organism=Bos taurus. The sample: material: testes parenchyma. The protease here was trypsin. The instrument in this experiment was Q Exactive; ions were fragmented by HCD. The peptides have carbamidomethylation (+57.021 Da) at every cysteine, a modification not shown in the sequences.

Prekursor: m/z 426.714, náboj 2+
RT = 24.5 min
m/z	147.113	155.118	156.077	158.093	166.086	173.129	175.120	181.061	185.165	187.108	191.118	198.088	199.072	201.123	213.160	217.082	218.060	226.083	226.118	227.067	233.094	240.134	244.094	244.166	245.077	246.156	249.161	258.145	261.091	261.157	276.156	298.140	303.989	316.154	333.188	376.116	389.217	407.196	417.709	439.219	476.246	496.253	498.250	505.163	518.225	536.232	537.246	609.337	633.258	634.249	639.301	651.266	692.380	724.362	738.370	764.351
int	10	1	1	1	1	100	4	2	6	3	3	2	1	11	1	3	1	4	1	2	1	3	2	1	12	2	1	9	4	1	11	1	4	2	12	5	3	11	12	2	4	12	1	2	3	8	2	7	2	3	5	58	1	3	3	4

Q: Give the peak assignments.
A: y1-NH3 (158.09); y1 (175.12); b2-H2O (226.08); b2-NH3 (227.07); b2 (244.09); y2 (246.16); y3 (333.19); precursor-H2O++ (417.71); y4 (496.25); y5 (609.34); y6 (724.36)

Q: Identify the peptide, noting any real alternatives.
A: QDLYSAR
P(correct): 0.99

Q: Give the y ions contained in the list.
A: y1, y2, y3, y4, y5 and y6.

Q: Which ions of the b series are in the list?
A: b2.

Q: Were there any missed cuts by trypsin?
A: Zero missed sites.

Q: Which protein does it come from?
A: Spliceosome associated factor 1, recruiter of U4/U6.U5 tri-snRNP (SART1, F1MZ21), residues 246 to 252.